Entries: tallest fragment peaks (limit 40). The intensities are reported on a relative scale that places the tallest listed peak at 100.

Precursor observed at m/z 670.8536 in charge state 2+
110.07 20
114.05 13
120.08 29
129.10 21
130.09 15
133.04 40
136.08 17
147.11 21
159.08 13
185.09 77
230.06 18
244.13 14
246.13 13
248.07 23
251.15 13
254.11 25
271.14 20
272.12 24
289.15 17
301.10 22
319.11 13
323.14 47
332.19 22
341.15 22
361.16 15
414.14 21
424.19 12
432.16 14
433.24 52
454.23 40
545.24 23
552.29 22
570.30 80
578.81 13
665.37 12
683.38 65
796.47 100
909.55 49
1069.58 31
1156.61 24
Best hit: (ac)-AASC(cam)ILLHTGQK, probability 99%
Mods: acetylation on the N-terminus and carbamidomethylation on C4; Precursor mass error: +0.6 ppm; Matched intensity: 82%; Bonds covered: 10 of 11; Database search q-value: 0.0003; Neutral mass: 1339.693 Da
Peak identities:
* 147.11 = y1
* 332.19 = y3
* 433.24 = y4
* 570.30 = y5
* 683.38 = y6
* 796.47 = y7
* 909.55 = y8
* 1069.58 = y9
* 1156.61 = y10
* 578.81 = y10++
* 114.05 = b1
* 185.09 = b2
* 272.12 = b3
* 432.16 = b4
* 545.24 = b5
* 129.10 = y1-H2O
* 130.09 = y1-NH3
* 552.29 = y5-H2O
* 665.37 = y6-H2O
* 254.11 = b3-H2O
* 414.14 = b4-H2O
* 244.13 = a3
* 159.08 = int AS
* 230.06 = int SC(cam)-H2O
* 248.07 = int SC(cam)
* 251.15 = int LH
* 301.10 = int ASC(cam)-H2O
* 319.11 = int ASC(cam)
* 361.16 = int SC(cam)I
* 424.19 = int HTGQ
* 110.07 = Imm-H
* 133.04 = Imm-C(cam)

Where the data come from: Proteolysis: trypsin. The instrument used was Q Exactive.